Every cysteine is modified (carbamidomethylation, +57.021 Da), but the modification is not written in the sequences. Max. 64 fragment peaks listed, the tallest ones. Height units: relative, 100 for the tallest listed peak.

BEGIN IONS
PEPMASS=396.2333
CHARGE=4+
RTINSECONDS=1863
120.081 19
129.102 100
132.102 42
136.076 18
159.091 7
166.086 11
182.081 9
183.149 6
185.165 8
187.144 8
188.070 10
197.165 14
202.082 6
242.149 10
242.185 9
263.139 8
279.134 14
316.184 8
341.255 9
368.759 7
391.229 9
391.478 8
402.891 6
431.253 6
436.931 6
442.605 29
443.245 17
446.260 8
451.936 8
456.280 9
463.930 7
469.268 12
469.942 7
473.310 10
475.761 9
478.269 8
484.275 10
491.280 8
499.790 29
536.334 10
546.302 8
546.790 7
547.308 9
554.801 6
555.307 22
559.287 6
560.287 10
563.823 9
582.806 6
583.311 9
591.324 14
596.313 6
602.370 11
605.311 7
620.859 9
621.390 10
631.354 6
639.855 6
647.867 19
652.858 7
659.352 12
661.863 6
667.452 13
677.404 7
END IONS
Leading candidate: KIVDQIRPDRQTL
Estimated probability: 99%
Modified residues: none
Chemical formula: C68H120N22O21
Precursor error: +2.7 ppm
Matched intensity: 22%
Cleavages seen: 6 of 12
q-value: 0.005
Termini: one end was not made by the enzyme
Stretches of unproven order: K1-I2, R7-T12
Peak identities: 132.10 (y(1)), 443.25 (y(7)++), 499.79 (y(8)++), 563.82 (y(9)++), 242.19 (b(2)), 341.26 (b(3)), 456.28 (b(4)), 484.28 (b(12)+++), 491.28 (y(8)-NH3++), 555.31 (y(9)-NH3++), 661.86 (y(11)-H2O++)

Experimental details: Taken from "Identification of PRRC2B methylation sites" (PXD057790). The specimen is from Homo sapiens. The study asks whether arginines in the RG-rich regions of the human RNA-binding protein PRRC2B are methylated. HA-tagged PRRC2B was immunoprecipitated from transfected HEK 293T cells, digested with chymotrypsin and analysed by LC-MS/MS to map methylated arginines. Sample conditions: strain: HEK 293T; extract: chymotrypsin digest. The peptides come from proteins digested with chymotrypsin. The fragmentation method was HCD, and the measurements were made on Q Exactive.